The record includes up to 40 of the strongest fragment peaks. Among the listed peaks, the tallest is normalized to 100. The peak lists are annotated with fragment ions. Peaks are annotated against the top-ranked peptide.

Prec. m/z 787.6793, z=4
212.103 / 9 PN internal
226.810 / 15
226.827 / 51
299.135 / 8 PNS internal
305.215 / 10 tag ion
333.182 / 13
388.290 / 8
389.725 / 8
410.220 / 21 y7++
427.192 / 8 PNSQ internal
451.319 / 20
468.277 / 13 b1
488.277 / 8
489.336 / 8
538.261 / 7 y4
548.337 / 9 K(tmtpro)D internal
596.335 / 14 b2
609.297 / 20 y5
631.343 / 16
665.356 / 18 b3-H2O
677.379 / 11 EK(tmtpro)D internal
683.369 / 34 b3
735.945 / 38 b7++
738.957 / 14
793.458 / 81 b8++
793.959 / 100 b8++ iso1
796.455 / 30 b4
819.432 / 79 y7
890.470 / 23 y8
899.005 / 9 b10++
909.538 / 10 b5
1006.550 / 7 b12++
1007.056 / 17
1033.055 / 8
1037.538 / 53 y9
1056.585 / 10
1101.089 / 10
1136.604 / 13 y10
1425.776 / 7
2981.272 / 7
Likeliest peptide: (tmtpro)-YQSLLEK(tmtpro)DPNSQVFAPLAEAYR (high, 99%)
Elemental formula: C131[13C]14H225N31[15N]4O42
Calculated monoisotopic mass: 3146.6897 Da
Precursor error: -0.5 ppm
Explained intensity: 74%
Protein match: Uncharacterized protein (Bd2490, Q6MKB5)
Organism: Bdellovibrio bacteriovorus
Neutral mass: 3146.688 Da
Residues whose order the peaks leave open: E6-K7, P9-N10, S11-Q12, P16-L17, E19-R22

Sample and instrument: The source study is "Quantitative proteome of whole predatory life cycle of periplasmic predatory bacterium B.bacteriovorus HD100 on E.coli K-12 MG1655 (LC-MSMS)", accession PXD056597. The analysed material came from Bdellovibrio bacteriovorus HD100. Sample conditions: strain: HD100 and K-12 MG1655; material: cell pellet; genotype: wild type; medium: Ca/HEPES buffer. Proteins were digested with trypsin. Measurements were performed with Orbitrap Fusion Lumos as the instrument.